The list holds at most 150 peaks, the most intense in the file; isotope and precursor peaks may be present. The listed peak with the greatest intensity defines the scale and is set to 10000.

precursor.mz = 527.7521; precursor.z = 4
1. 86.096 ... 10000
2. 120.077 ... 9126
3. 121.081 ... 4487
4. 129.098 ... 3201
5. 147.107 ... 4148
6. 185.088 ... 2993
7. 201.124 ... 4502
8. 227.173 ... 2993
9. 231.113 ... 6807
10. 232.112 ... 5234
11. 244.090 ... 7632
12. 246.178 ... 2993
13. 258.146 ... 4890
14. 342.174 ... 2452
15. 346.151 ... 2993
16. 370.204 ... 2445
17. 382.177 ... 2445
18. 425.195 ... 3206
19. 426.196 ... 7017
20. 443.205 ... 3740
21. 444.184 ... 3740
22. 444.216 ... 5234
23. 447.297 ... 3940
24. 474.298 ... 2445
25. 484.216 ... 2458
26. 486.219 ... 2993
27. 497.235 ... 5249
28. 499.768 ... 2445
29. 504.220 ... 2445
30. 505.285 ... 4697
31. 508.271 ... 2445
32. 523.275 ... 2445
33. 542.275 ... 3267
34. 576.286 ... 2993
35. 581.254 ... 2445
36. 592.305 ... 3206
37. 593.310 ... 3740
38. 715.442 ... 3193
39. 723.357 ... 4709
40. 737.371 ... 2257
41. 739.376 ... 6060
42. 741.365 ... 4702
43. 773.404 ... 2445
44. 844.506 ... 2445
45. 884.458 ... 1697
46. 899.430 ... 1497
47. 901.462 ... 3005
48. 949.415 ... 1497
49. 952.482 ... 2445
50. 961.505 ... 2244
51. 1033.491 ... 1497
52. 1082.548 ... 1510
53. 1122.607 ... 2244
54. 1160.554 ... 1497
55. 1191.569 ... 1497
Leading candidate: DQMQQQLNDYEQLLDVK (90%)
Modifications: none
Molecular formula: C89H142N24O33S
From protein: Lamin-B1 (LMNB1, P20700)
Species: Homo sapiens
What each peak is: 86.096 (immonium L/I) | 244.090 (b2) | 246.178 (y2) | 474.298 (y4) | 715.442 (y6) | 739.376 (y12^2)

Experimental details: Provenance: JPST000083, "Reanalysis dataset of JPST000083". In terms of species, the sample is from Homo sapiens. The sample: strain: 414C2 induced pluripotent stem cell line; material: cells. Digestion was done with trypsin. Acquired on TripleTOF 5600.